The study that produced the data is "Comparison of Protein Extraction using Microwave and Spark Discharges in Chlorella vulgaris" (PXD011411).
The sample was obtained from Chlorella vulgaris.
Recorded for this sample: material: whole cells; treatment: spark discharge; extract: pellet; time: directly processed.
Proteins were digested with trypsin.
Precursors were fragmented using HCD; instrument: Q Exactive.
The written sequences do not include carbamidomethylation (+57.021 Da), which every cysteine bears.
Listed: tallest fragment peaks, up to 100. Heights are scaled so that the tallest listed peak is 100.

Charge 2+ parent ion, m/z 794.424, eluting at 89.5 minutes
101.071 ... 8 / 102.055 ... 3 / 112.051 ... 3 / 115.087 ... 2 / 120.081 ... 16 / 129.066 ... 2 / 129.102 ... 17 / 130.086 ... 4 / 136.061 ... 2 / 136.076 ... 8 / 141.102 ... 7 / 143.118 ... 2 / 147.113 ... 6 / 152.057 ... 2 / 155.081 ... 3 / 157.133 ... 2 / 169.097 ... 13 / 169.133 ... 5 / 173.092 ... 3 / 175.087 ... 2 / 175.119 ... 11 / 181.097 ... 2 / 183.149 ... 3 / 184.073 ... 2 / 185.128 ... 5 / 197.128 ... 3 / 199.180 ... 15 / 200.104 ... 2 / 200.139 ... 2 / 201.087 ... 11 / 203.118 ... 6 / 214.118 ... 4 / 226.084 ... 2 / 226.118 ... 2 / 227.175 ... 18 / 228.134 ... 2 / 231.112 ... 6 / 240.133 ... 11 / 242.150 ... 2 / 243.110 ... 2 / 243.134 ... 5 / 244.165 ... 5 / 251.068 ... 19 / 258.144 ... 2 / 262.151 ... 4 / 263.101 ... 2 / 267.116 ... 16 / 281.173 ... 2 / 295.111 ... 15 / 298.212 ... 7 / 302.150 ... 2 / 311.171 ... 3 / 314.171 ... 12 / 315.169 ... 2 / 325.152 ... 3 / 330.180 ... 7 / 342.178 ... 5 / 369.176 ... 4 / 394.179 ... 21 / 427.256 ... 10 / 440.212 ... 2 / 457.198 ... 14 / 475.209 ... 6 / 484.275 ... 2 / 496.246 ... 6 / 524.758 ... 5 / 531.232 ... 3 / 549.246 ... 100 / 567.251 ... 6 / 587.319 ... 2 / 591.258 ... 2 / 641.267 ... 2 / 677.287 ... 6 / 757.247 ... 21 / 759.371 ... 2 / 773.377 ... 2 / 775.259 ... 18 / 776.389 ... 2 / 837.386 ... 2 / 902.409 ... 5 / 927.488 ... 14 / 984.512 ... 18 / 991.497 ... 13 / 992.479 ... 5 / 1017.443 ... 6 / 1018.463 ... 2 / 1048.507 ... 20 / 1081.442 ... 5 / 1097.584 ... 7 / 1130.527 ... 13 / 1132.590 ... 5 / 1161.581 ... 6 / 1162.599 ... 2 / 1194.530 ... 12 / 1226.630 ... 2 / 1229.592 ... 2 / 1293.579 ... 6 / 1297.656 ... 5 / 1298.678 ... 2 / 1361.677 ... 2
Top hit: LLAELGPGSM[Oxidation]IEVSR [99%]
PTMs: oxidation on M10
Elemental formula: C68H118N18O23S
Calculated monoisotopic mass: 1586.8338 Da
Cleavages seen: 7 of 14
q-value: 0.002
From protein: FAD-binding FR-type domain-containing protein (D9Q98_001120, A0A9D4Z2A8)
Location: 174-188
Organism: Chlorella vulgaris
Measured neutral mass: 1586.833 Da
Residues whose order the peaks leave open: P7-V13
Marked peaks:
immonium E: 102.055
y1: 175.119
a2: 199.180
b2: 227.175
y2: 262.151
b3: 298.212
b4: 427.256
y9++: 496.246
y10++: 524.758
y9-CH4SO: 927.488
y10-CH4SO: 984.512
y9: 991.497
y10: 1048.507
y11: 1161.581
y12-CH4SO: 1226.630
y13: 1361.677